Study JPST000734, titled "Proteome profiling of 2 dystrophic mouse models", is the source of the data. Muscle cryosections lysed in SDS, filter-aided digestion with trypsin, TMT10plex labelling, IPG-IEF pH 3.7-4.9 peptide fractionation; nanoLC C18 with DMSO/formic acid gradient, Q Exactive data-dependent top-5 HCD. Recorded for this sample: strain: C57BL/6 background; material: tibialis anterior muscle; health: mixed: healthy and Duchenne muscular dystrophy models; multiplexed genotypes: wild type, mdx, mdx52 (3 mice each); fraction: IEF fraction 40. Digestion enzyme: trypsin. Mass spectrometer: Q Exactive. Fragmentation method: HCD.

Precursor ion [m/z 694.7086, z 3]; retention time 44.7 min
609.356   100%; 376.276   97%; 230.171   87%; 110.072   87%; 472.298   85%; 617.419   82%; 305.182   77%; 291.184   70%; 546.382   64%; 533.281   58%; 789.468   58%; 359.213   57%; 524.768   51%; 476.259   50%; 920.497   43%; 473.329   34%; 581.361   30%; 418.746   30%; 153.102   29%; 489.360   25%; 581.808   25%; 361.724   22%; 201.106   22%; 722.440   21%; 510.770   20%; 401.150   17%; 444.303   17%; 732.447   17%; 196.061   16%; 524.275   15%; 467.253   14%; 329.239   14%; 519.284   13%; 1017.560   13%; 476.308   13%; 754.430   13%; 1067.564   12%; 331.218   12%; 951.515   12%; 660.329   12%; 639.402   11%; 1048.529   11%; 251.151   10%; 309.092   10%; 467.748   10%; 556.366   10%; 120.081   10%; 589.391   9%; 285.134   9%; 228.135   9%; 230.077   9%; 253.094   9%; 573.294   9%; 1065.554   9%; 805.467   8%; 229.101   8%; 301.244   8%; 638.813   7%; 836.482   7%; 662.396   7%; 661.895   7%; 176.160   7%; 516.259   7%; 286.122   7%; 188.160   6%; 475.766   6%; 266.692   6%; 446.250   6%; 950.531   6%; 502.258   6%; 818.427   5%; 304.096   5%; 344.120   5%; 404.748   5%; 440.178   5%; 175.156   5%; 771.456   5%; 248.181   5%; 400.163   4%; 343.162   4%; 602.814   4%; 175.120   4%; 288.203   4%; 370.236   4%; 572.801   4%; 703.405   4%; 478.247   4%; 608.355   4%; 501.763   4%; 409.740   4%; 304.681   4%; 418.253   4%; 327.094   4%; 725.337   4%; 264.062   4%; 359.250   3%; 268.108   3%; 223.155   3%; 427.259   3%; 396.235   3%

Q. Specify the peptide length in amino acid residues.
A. The peptide has 15 residues.

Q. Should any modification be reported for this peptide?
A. Yes, it bears a TMT 6/10/11-plex tag on the N-terminus and a TMT 6/10/11-plex tag on K15.

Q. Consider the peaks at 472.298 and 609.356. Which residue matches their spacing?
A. The two peaks differ by 137.058; this matches histidine (H), residue mass 137.059.

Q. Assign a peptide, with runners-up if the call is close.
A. (+229.16)-ELHLNDNPMGDAGLK(+229.16)
Estimated probability: 99%

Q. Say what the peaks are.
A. 609.356 = b3, 376.276 = y1, 230.171 = whole tag, 110.072 = Imm-H, 472.298 = b2, 617.419 = y4, 305.182 = b3²⁺, 546.382 = y3, 533.281 = b7²⁺, 789.468 = y6, 359.213 = b1, 524.768 = b7-NH3²⁺, 476.259 = b6²⁺, 581.361 = a3, 418.746 = b5²⁺, 489.360 = y2, 581.808 = b8²⁺, 361.724 = b4²⁺, 201.106 = int(PM-CO), 722.440 = b4, 401.150 = int(PMGD), 444.303 = a2, 732.447 = y5, 524.275 = b7-H2O²⁺, 467.253 = b6-H2O²⁺, 1017.560 = y8, 331.218 = a1, 951.515 = b6, 1048.529 = b7-NH3, 251.151 = int(LH), 467.748 = b6-NH3²⁺, 228.135 = int(LN), 230.077 = int(ND), 573.294 = b8-NH3²⁺, 1065.554 = b7, 229.101 = int(PM), 638.813 = b9-NH3²⁺, 836.482 = b5, 286.122 = int(PMG), 304.096 = int(MGD), 344.120 = int(NDN), 771.456 = y6-H2O, 400.163 = int(NPMG), 343.162 = int(LND), 572.801 = b8-H2O²⁺, 409.740 = b5-H2O²⁺, 359.250 = y1-NH3, 223.155 = int(LH-CO)

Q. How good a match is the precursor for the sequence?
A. Expected m/z 694.7066; deviation +2.8 ppm.

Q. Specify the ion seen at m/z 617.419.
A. m/z 617.419 = y4; the last 4 residues (AGLK), charge 1+.

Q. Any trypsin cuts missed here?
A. Zero missed sites.

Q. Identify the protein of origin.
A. Ribonuclease inhibitor (Rnh1, Q91VI7), residues 112 to 126.